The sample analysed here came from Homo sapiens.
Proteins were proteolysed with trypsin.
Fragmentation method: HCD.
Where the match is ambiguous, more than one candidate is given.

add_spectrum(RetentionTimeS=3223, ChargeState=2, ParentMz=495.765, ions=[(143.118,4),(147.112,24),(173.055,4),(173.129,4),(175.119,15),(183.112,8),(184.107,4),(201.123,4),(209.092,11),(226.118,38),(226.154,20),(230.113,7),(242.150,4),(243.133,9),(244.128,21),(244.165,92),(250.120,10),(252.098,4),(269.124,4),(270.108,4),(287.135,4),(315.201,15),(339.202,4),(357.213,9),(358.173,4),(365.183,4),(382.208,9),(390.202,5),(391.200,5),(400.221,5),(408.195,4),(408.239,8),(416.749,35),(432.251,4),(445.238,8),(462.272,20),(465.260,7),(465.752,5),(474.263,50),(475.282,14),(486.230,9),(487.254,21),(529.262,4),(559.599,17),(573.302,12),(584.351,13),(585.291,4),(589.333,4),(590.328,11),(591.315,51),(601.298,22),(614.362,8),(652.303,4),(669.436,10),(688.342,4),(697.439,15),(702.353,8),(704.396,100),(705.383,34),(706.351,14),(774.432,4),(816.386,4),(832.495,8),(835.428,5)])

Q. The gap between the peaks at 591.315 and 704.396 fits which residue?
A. For a gap of 113.081, the match is leucine or isoleucine (L/I), with residue mass 113.084.

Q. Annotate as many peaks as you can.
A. y1 +K 147.11 | y2 +P 244.17 | y3 +A 315.20 | y4 +F 462.27 | y5 +E 591.32 | y6 +L 704.40 | y7 +K 832.50 | y7^2+ 416.75 | b2 +[+43.0058]-DK 287.14 | b3 +L 400.22 | b4 +E 529.26 | y2-18 226.15 | y4-17 445.24 | y5-18 573.30 | y7-17^2+ 408.24 | b2-18 269.12 | b2-17 270.11 | b3-18 382.21 | b6-18^2+ 365.18 | precursor-17^2+ 487.25 | int LE 243.13 | int LEF 390.20

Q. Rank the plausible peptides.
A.
#1 [+43.0058]-DKLEFAPK 99%